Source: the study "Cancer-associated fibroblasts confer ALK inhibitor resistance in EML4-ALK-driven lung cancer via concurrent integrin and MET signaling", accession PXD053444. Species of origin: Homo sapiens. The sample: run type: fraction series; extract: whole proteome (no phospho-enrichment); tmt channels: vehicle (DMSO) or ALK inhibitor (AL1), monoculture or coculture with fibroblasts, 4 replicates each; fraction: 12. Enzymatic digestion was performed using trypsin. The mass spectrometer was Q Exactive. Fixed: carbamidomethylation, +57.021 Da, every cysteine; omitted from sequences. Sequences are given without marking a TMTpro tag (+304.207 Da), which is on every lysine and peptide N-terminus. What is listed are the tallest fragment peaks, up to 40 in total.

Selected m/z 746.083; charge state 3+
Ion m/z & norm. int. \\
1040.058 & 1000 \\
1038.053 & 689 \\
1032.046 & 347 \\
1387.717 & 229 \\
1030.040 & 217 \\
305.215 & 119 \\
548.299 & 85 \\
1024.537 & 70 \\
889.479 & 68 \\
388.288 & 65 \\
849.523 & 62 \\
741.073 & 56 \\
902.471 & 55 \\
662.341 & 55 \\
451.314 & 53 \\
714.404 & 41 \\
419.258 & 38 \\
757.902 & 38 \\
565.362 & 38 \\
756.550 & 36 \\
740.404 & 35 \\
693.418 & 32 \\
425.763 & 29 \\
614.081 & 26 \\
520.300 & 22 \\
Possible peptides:
- NENARQQLERQNK (confident, 99%)
Formula: C80[13C]14H160N28[15N]4O30 | Calculated monoisotopic mass: 2235.2329 Da | Explained intensity: 24% | Bonds covered: 8 of 12 | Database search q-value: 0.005 | Source protein: Myosin-9 (MYH9, P35579) | Position in protein: 1776-1788 | Precursor neutral mass: 2235.227 Da
Explained peaks: 1387.717 [b9], 305.215 [intact tag], 548.299 [b2], 889.479 [b5], 849.523 [y4], 662.341 [b3], 451.314 [y1], 419.258 [b1], 565.362 [y2], 740.404 [precursor-NH3 3+], 693.418 [y3], 520.300 [a2]